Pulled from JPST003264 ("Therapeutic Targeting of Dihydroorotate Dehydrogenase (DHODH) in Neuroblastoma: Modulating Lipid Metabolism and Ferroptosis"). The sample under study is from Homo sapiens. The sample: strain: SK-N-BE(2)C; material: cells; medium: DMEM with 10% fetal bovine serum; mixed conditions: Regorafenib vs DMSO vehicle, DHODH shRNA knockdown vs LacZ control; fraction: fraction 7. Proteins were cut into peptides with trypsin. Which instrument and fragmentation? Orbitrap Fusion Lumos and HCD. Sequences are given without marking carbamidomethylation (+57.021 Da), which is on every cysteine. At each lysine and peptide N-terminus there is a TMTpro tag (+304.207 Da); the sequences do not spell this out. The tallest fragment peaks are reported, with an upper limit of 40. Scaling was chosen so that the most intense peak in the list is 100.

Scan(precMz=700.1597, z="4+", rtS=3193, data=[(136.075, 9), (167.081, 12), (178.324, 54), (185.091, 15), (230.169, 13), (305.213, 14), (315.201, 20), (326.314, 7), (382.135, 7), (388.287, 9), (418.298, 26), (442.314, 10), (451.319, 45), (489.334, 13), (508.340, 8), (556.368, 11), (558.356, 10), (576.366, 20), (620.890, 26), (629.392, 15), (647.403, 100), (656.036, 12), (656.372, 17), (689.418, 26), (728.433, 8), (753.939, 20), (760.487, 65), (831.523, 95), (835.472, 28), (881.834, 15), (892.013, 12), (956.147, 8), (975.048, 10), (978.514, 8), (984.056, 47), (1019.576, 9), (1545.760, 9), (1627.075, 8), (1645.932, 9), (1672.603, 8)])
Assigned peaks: 647.40 (b4); 831.52 (b6); 760.49 (b5); 984.06 (y11^2); 451.32 (y1); 835.47 (y8^2); 418.30 (b1); 620.89 (y5^2); 689.42 (y6^2); 753.94 (y7^2); 576.37 (b3); 656.37 (y11^3); 629.39 (b4-H2O); 185.09 (int(PS)); 305.21 (cleaved tag); 489.33 (b2); 167.08 (int(PS-H2O)); 892.01 (y9^2); 556.37 (y4^2); 558.36 (b3-H2O); 442.31 (y2^2); 975.05 (y11-H2O^2); 1019.58 (y12^2); 136.08 (imm(Y)); 382.14 (int(HED))
Top hit: LASALAPSIYEHEDIKK
Confidence: 99%
Mods: only the fixed ones | Monoisotopic mass: 2796.6207 Da | Share of listed intensity explained: 77% | Protein: DNA replication licensing factor MCM4 (MCM4, P33991) | Taxon: Homo sapiens | Order taken from the database: P7-S8, D14-I15